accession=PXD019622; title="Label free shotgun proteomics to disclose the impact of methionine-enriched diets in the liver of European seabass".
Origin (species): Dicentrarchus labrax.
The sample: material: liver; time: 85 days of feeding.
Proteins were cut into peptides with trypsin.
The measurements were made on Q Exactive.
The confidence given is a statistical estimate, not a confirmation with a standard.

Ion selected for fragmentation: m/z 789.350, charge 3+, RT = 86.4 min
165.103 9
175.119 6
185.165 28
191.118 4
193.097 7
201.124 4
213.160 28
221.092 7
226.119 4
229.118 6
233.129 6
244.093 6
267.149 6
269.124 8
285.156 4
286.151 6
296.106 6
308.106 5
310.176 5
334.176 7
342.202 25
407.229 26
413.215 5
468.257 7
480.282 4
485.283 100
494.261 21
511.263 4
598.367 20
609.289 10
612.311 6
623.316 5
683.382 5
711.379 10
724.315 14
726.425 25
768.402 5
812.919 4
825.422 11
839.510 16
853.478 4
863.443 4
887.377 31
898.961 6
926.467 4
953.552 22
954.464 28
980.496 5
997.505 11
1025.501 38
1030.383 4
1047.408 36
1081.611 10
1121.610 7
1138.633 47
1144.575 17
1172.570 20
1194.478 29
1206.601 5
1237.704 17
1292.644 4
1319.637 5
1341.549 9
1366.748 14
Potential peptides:
- ERPQTVGGEAFFC[Carbamidomethyl]YDDSPYK, firm
Calculated monoisotopic mass: 2365.0321 Da | Matched intensity: 43% | Backbone bonds with an ion: 16 of 19 | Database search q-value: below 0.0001 | Measured neutral mass: 2365.028 Da
Assigned peaks: 244.093 internal GGE, 269.124 b2-17, 286.151 b2, 310.176 y2, 407.229 y3, 413.215 b8^2, 494.261 y4, 511.263 b4, 609.289 y5, 612.311 b5, 683.382 a6, 711.379 b6, 724.315 y6, 768.402 b7, 825.422 b8, 887.377 y7, 926.467 a9, 954.464 b9, 997.505 a10, 1025.501 b10, 1030.383 y8-17, 1047.408 y8, 1144.575 a11, 1172.570 b11, 1194.478 y9, 1319.637 b12, 1341.549 y10
Probable co-eluting peptide: IVEVGQNLQIPGGVR, charge 2, m/z 789.95; its peaks: 175.119 y1, 213.160 b2, 342.202 b3, 485.283 y5, 598.367 y6, 726.425 y7, 839.510 y8, 853.478 b8, 953.552 y9, 1081.611 y10, 1138.633 y11, 1237.704 y12, 1366.748 y13